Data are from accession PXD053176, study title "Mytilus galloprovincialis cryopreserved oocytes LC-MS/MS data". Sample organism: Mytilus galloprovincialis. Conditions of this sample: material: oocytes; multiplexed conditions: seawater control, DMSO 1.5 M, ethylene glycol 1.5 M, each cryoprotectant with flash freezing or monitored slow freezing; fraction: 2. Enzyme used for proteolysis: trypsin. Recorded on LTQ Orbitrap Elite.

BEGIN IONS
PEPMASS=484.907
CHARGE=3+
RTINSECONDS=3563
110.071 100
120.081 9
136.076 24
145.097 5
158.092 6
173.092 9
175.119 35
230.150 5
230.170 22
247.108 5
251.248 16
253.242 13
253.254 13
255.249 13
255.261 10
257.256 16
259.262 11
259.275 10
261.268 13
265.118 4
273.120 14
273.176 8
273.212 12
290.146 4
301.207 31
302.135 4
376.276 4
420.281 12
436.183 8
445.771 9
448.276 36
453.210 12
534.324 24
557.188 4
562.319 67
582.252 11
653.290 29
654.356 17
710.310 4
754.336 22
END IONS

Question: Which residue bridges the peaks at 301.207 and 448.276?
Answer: A gap of 147.069 fits phenylalanine (F), residue mass 147.068.

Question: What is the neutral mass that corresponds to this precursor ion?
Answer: 1451.699 Da, obtained as 3 × (m/z − 1.00728).

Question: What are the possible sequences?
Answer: (+229.16)-AFNHTAEYDR (prob. 99%)

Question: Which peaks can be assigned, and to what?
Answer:
110.071	immonium H
120.081	immonium F
136.076	immonium Y
145.097	int. TA-CO
158.092	y1-NH3
173.092	int. TA
175.119	y1
230.170	intact tag
273.120	y2-NH3
273.212	a1
290.146	y2
301.207	b1
302.135	int. TAE
420.281	a2
436.183	y3-NH3
448.276	b2
453.210	y3
534.324	a3
562.319	b3
582.252	y4
653.290	y5
754.336	y6